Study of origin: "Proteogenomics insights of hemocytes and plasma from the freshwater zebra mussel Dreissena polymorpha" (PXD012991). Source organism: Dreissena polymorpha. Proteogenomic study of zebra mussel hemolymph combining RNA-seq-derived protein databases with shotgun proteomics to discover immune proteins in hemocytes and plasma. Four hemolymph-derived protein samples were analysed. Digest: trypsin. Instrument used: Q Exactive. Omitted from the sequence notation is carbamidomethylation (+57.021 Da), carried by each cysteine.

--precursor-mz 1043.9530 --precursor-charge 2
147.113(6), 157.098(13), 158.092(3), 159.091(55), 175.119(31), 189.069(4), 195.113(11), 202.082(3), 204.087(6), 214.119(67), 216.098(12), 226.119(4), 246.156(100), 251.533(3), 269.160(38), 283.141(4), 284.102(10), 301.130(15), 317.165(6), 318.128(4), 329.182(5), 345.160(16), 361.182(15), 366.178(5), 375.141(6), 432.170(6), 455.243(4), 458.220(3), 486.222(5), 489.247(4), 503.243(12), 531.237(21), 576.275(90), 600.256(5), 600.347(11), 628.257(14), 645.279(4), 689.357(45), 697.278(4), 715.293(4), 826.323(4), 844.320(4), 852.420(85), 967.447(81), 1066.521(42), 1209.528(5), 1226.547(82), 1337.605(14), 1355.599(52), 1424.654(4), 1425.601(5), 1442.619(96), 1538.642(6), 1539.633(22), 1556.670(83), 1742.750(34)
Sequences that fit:
  GVGMWNSECVDYISQDAR 99%
Molecular formula: C87H131N25O31S2
Mass error: +1.4 ppm
Share of listed intensity explained: 88%
Backbone bonds with an ion: 16 of 17
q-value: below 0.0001
Protein: Di-N-acetylchitobiase (DPMN_062221, A0A9D4HJ44)
Measured neutral mass: 2085.891 Da
Order not shown by the fragments: G1-V2
Peak assignments:
147.113(6) = unassigned, 157.098(13) = b2, 158.092(3) = y1-NH3, 159.091(55) = imm W, 175.119(31) = y1, 189.069(4) = internal GM, 195.113(11) = unassigned, 202.082(3) = internal NS, 204.087(6) = unassigned, 214.119(67) = b3, 216.098(12) = internal SQ, 226.119(4) = unassigned, 246.156(100) = y2, 251.533(3) = unassigned, 269.160(38) = unassigned, 283.141(4) = unassigned, 284.102(10) = unassigned, 301.130(15) = internal WN, 317.165(6) = a4, 318.128(4) = internal MW, 329.182(5) = internal ISQ, 345.160(16) = b4, 361.182(15) = y3, 366.178(5) = unassigned, 375.141(6) = unassigned, 432.170(6) = internal MWN, 455.243(4) = unassigned, 458.220(3) = unassigned, 486.222(5) = unassigned, 489.247(4) = y4, 503.243(12) = a5, 531.237(21) = b5, 576.275(90) = y5, 600.256(5) = unassigned, 600.347(11) = unassigned, 628.257(14) = b6-NH3, 645.279(4) = b6, 689.357(45) = y6, 697.278(4) = unassigned, 715.293(4) = b7-NH3, 826.323(4) = unassigned, 844.320(4) = b8-NH3, 852.420(85) = y7, 967.447(81) = y8, 1066.521(42) = y9, 1209.528(5) = y10-NH3, 1226.547(82) = y10, 1337.605(14) = unassigned, 1355.599(52) = y11, 1424.654(4) = unassigned, 1425.601(5) = y12-NH3, 1442.619(96) = y12, 1538.642(6) = y13-H2O, 1539.633(22) = y13-NH3, 1556.670(83) = y13, 1742.750(34) = y14